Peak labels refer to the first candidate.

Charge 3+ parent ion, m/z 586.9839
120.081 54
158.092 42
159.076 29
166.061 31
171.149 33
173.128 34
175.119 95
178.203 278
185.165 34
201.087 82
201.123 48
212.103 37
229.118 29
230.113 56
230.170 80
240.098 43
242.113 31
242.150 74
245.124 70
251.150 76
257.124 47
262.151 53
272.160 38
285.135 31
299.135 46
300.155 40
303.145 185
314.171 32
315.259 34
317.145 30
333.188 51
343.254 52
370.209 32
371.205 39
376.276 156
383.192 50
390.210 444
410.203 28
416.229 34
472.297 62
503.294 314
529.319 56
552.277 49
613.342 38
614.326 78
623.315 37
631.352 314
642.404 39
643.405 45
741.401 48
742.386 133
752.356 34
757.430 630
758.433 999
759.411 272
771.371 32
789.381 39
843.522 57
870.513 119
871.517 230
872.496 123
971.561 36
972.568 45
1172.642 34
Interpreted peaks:
mz,ion
175.119,y1
262.151,y2
333.188,y3
390.210,y4
503.294,y5
631.352,y6
759.411,y7
872.496,y8
971.561,y9
159.076,b2
158.092,y1-NH3
245.124,y2-NH3
613.342,y6-H2O
614.326,y6-NH3
741.401,y7-H2O
742.386,y7-NH3
371.205,y7-H2O 2+
242.113,b3-H2O
242.150,LGA internal
272.160,SLA internal
299.135,STQ-H2O internal
300.155,AEV internal
314.171,LAE internal
317.145,STQ internal
370.209,LQQ internal
Peptide call: ASTQSLAEVLQQLGASR
Certainty: 0.99
Modified residues: none | Chemical formula: C73H127N23O27 | Precursor mass error: +1.5 ppm | Species: Mus musculus | Observed mass: 1757.930 Da | Order taken from the database: A1-S2, T3-E8

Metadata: This sample is of Mus musculus origin. Sample details: run type: fraction series; material: liver; genotype: Hlcs floxed; time: 24 h fasted; tmt mix: eGFP-injected control and iCre-injected Hlcs liver knockout; fraction: 3. The sample was digested using trypsin. MS instrument: Orbitrap Fusion Lumos | fragmentation: HCD.